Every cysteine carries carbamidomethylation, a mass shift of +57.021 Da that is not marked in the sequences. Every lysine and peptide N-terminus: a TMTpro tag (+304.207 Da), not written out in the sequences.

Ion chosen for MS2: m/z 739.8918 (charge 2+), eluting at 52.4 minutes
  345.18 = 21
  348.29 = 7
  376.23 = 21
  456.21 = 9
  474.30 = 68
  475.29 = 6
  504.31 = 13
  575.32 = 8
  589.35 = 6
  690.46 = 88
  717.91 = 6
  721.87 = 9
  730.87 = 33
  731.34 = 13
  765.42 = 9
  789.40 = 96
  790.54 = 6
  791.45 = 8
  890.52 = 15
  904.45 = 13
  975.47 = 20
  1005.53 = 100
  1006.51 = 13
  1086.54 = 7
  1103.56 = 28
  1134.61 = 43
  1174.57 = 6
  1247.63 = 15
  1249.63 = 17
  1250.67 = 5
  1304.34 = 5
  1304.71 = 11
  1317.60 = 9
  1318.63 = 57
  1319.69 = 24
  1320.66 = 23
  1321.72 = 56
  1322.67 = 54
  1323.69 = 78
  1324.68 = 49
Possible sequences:
1) AQADTVDELGR - confident, 99%
Bonds covered: 10 of 10; Order not fixed by the main ion series: none
Matched peaks:
| m/z | ion |
|---|---|
| 345.18 | y3 |
| 474.30 | y4 |
| 589.35 | y5 |
| 789.40 | y7 |
| 904.45 | y8 |
| 975.47 | y9 |
| 1103.56 | y10 |
| 376.23 | b1 |
| 504.31 | b2 |
| 575.32 | b3 |
| 690.46 | b4 |
| 791.45 | b5 |
| 890.52 | b6 |
| 1005.53 | b7 |
| 1134.61 | b8 |
| 1247.63 | b9 |
| 1304.71 | b10 |
| 456.21 | y4-H2O |
| 1086.54 | y10-NH3 |
| 348.29 | a1 |
| 730.87 | parent-H2O(2+) |
| 475.29 | y4 iso1 |
| 790.54 | y7 iso1 |
| 1006.51 | b7 iso1 |

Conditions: Sample from Streptomyces formicae. Sample details: material: whole-cell biomass; medium: SFM agar; time: 5 days growth. The peptides result from digestion with trypsin. Instrument: Orbitrap Eclipse (fragmentation by CID). Expect fragment mass errors of up to 0.5 m/z.